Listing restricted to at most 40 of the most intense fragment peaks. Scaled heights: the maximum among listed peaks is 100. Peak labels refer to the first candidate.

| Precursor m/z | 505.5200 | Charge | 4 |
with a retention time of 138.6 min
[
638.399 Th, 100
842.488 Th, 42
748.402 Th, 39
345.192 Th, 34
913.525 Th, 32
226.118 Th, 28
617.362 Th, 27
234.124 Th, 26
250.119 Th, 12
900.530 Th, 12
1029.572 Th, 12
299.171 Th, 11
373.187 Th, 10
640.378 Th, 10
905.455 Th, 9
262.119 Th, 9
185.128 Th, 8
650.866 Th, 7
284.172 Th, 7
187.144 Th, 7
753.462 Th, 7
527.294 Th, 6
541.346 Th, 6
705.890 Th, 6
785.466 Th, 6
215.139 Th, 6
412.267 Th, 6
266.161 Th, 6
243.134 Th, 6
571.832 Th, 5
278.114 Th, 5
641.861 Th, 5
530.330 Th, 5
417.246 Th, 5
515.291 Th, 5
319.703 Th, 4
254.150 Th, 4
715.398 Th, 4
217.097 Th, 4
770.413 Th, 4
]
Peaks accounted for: b2 185.128, y2-H2O 266.161, y2 284.172, b3 299.171, y3 412.267, y8++ 515.291, y4 527.294, y9++ 571.832, y5 640.378, y11-H2O++ 641.861, y11++ 650.866, y13-H2O++ 705.890, y6 753.462, y14-H2O++ 770.413, y7 900.530, y8 1029.572
Match: AINYEGAGTIEFLLDKHK
Reliability: 99%
Modified residues: none
Calculated mass: 2018.0473 Da
Error: +1.8 ppm
Intensity explained: 21%
Backbone bonds with an ion: 11 of 17
Taxon: Chlorobaculum tepidum
Order taken from the database: A1-I2, Y4-A7, G8-T9, H17-K18
Likely also present: NFMSLLER, 2+, precursor 505.26. Ions: b2 262.119, y3 417.246, y4 530.330, y5 617.362, y6 748.402

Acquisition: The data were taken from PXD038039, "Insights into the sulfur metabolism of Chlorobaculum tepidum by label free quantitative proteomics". The sample was sourced from Chlorobaculum tepidum TLS. Recorded for this sample: material: whole cell lysate; time: 20 hours post incubation. The proteins had been digested by trypsin. Fragmentation | HCD.